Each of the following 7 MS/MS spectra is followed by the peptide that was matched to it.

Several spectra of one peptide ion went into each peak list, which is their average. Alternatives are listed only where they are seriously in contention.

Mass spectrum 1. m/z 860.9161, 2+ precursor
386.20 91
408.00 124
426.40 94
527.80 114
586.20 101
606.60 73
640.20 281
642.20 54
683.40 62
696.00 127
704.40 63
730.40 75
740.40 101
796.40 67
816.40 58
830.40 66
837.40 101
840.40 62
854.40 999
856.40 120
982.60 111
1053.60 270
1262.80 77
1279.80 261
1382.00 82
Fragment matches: 386.20 is y3+ | 586.20 is y5+ | 854.40 is y8+ | 982.60 is y9+ | 1053.60 is y10+ | 1279.80 is y12+ | 796.40 is y15++ | 683.40 is y6-NH3+ | 740.40 is y7-NH3+ | 837.40 is y8-NH3+ | 1262.80 is y12-NH3+ | 730.40 is y14-H2O++ | 640.20 is a6+ or y12++
Best hit: [Acetyl]-SNPTPEAKPGNAENPR
Confidence: fairly confident, 90%
Matched intensity: 71%
Bond coverage: 7 of 15

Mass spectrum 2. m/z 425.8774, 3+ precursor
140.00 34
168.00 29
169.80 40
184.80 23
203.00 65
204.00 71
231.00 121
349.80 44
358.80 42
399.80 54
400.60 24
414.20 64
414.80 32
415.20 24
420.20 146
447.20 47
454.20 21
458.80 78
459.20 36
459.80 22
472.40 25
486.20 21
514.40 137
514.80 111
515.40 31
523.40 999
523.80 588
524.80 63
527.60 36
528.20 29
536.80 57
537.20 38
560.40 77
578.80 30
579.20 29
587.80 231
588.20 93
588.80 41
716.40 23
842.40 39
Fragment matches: 204.00 is y2+ | 447.20 is y4+ | 560.40 is y5+ | 458.80 is y8++ | 523.40 is y9++ | 587.80 is y10++ | 231.00 is b2+ | 716.40 is b6+ | 358.80 is b6++ | 472.40 is b8++ | 536.80 is b9++ | 514.40 is y9-H2O++ | 203.00 is a2+ | 420.20 is precursor-H2O+++
Best hit: TEERAELNEGK
Confidence: confident, 99%
Matched intensity: 57%
Bond coverage: 7 of 10

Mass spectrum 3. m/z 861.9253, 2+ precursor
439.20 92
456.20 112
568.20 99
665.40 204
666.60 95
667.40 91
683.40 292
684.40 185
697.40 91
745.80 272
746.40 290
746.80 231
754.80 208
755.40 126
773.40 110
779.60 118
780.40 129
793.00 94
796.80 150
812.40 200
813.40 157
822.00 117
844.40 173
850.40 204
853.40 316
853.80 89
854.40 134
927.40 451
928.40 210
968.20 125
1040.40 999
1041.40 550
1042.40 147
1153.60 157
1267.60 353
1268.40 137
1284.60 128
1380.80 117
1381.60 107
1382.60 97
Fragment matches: 568.20 is y4+ | 697.40 is y5+ | 812.40 is y6+ | 927.40 is y7+ | 1040.40 is y8+ | 1153.60 is y9+ | 1267.60 is y10+ | 1380.80 is y11+ | 754.80 is y12++ | 456.20 is b4+ | 683.40 is b6+ | 1284.60 is b11+ | 665.40 is b6-H2O+ | 439.20 is y3+ or b4-NH3+ | 666.60 is b6-H2O+ 13C | 928.40 is y7+ 13C | 1041.40 is y8+ 13C | 1268.40 is y10+ 13C
Best hit: TIQINIIDDEEYEK
Confidence: confident, 99%
Matched intensity: 56%
Bond coverage: 10 of 13

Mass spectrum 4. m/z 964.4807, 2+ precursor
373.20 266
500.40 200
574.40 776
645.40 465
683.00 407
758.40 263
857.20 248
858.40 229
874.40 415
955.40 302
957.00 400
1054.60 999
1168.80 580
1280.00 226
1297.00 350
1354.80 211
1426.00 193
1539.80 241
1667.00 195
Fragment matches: 574.40 is y5+ | 645.40 is y6+ | 758.40 is y7+ | 1054.60 is y10+ | 1168.80 is y11+ | 1297.00 is y12+ | 874.40 is b8+ | 1354.80 is b13+ | 1426.00 is b14+ | 1667.00 is b16+ | 373.20 is y3-NH3+ | 857.20 is b8-NH3+ | 955.40 is precursor-H2O++
Best hit: VSDQAMQNPQALAALQDK
Confidence: fairly confident, 90%
Matched intensity: 76%
Bond coverage: 8 of 17

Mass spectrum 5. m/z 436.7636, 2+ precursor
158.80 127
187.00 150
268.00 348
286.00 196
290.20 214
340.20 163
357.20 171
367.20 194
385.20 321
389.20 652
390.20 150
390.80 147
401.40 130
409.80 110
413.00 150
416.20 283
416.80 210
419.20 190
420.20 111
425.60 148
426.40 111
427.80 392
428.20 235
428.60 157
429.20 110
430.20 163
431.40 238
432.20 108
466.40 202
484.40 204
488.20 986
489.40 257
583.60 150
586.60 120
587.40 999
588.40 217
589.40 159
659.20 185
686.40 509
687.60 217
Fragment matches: 290.20 is y2+ | 389.20 is y3+ | 488.20 is y4+ | 587.40 is y5+ | 686.40 is y6+ | 187.00 is b2+ | 286.00 is b3+ | 385.20 is b4+ | 484.40 is b5+ | 367.20 is b4-H2O+ | 427.80 is precursor-H2O++ | 390.20 is y3+ 13C | 489.40 is y4+ 13C | 588.40 is y5+ 13C | 687.60 is y6+ 13C
Best hit: VSVVVVDR
Confidence: confident, 99%
Matched intensity: 57%
Bond coverage: 5 of 7

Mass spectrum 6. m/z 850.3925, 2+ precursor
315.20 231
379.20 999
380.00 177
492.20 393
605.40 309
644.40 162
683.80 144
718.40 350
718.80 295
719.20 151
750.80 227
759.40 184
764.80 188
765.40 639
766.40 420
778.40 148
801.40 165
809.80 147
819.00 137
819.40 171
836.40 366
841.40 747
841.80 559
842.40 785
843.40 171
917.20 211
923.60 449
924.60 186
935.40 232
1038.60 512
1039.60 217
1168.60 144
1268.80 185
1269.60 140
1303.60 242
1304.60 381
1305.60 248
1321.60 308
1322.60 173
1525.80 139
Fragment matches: 379.20 is y3+ | 492.20 is y4+ | 605.40 is y5+ | 765.40 is y6+ | 836.40 is y7+ | 923.60 is y8+ | 1038.60 is y9+ | 935.40 is b9+ | 1321.60 is b12+ | 1525.80 is b14+ | 819.40 is y7-NH3+ | 644.40 is b6-H2O+ | 759.40 is b7-H2O+ | 1303.60 is b12-H2O+ | 1304.60 is b12-NH3+ | 841.40 is precursor-H2O++ | 924.60 is y8+ 13C | 1039.60 is y9+ 13C | 1305.60 is b12-NH3+ 13C | 1322.60 is b12+ 13C
Best hit: VFANTEDSAC[Carbamidomethyl]LLGM[Oxidation]R
Confidence: confident, 99%
Matched intensity: 59%
Bond coverage: 8 of 14

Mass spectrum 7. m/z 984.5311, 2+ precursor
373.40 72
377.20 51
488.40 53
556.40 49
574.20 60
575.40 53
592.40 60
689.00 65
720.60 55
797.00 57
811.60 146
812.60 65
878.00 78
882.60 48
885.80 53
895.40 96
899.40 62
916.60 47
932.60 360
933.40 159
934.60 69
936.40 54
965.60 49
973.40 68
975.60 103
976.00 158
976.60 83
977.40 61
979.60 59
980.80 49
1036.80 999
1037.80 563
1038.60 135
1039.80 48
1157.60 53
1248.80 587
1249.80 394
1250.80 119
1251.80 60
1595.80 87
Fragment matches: 373.40 is y3+ | 488.40 is y4+ | 811.60 is y7+ | 882.60 is y8+ | 979.60 is y9+ | 1036.80 is y10+ | 1248.80 is y12+ | 689.00 is y13++ | 878.00 is y16++ | 377.20 is b3+ | 592.40 is b5+ | 720.60 is b6+ | 932.60 is b8+ | 1157.60 is b11+ | 1595.80 is b15+ | 975.60 is precursor-H2O++ | 812.60 is y7+ 13C | 933.40 is b8+ 13C | 1037.80 is y10+ 13C | 1249.80 is y12+ 13C
Best hit: VNYSQKPDGPAPIIDVVR
Confidence: confident, 99%
Matched intensity: 74%
Bond coverage: 10 of 17

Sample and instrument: Sample origin: Danio rerio. Precursors were fragmented using CID. Fragment m/z values are accurate only to about 0.5.